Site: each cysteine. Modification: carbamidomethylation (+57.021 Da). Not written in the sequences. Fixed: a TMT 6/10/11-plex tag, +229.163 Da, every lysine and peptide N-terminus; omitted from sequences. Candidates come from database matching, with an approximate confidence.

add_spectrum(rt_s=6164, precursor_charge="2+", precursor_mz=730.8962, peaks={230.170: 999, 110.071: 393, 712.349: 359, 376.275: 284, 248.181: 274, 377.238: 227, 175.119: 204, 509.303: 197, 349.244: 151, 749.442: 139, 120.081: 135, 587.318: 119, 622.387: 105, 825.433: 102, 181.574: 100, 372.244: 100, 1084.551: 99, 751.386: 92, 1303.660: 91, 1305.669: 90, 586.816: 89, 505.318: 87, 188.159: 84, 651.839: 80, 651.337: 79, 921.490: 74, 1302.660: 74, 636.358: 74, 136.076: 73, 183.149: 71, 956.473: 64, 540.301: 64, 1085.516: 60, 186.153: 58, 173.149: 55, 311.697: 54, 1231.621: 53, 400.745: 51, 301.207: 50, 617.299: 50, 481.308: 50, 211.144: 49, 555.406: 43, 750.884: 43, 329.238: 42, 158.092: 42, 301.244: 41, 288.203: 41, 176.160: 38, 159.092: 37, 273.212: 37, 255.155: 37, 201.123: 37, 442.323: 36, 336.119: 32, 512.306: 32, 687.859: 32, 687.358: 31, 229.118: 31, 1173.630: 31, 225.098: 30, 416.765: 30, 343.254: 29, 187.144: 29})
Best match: FYGDLMEK
Posterior probability: 99%
Runners-up: none found
Explained intensity: 47%
Bonds covered: 6 of 7
Order not shown by the fragments: G3-D4
Ion assignments: 120.081 (imm. F); 136.076 (imm. Y); 230.170 (whole tag); 336.119 (int YGD); 349.244 (a1); 376.275 (y1); 377.238 (b1); 505.318 (y2); 512.306 (a2); 540.301 (b2); 636.358 (y3); 712.349 (b4); 749.442 (y4); 825.433 (b5); 921.490 (y6); 956.473 (b6); 1084.551 (y7); 1085.516 (b7)

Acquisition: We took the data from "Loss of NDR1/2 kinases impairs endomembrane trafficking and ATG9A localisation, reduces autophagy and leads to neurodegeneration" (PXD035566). Species of origin: Mus musculus. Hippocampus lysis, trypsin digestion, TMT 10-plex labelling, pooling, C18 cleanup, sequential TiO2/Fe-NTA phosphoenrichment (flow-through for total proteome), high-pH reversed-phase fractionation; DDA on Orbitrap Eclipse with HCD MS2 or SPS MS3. Experimental condition: strain: C57BL/6J background; material: hippocampus; time: postnatal day 20; extract: total proteome (phospho-enrichment flow-through), high-pH reversed-phase fraction; tmt mix: 5 control and 5 Ndr1/2 double knockout hippocampi; fraction: high-pH fraction 4. The digestion used trypsin. Setup: Orbitrap Eclipse, HCD.